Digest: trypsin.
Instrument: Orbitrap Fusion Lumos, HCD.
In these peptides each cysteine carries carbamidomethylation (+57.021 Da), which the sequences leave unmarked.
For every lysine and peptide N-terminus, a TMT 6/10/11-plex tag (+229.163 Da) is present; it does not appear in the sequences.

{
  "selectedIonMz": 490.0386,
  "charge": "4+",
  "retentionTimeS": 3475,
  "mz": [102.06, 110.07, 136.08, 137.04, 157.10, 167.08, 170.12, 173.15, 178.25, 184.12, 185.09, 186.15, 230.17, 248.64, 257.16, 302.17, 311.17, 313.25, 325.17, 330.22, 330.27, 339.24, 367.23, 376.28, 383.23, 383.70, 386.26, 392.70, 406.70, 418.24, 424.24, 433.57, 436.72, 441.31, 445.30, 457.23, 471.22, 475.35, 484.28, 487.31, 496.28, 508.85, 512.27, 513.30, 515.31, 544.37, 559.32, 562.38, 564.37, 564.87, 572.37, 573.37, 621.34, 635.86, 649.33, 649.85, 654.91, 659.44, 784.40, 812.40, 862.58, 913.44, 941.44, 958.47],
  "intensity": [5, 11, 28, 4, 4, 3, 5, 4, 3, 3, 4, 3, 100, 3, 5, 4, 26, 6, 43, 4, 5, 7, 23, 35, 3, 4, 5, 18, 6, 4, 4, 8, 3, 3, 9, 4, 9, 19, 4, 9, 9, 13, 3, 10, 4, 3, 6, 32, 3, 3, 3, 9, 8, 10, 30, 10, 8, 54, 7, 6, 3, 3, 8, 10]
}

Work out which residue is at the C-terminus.
K, lysine.

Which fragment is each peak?
* 102.06 = imm(E)
* 110.07 = imm(H)
* 136.08 = imm(Y)
* 157.10 = internal PS-CO
* 167.08 = internal PS-H2O
* 184.12 = b1^2+
* 185.09 = internal PS
* 230.17 = cleaved tag
* 248.64 = b2^2+
* 325.17 = b3^2+
* 330.22 = y4^2+
* 339.24 = a1
* 367.23 = b1
* 376.28 = y1
* 406.70 = b4^2+
* 433.57 = b6^3+
* 471.22 = b5^2+
* 475.35 = y2
* 487.31 = internal EK
* 496.28 = b2
* 508.85 = y5^2+
* 544.37 = y3-H2O
* 562.38 = y3
* 564.37 = y6-H2O^2+
* 564.87 = y6-H2O^2+ 13C
* 573.37 = y6^2+
* 621.34 = a3
* 649.33 = b3
* 649.85 = b6^2+
* 654.91 = y7^2+
* 659.44 = y4
* 784.40 = a4
* 812.40 = b4
* 913.44 = a5
* 941.44 = b5

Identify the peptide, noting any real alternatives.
{"HEH[Oxidation]YEKPSVK": 0.90}

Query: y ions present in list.
y1, y2, y3, y4, y5, y6 and y7.

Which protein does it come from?
Small ribosomal subunit protein bS21 (rpsU, B8FUM7), residues 35 to 44.

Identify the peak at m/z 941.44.
m/z 941.44 is identified as b5, representing the first 5 residues (HEHYE), charge 1+.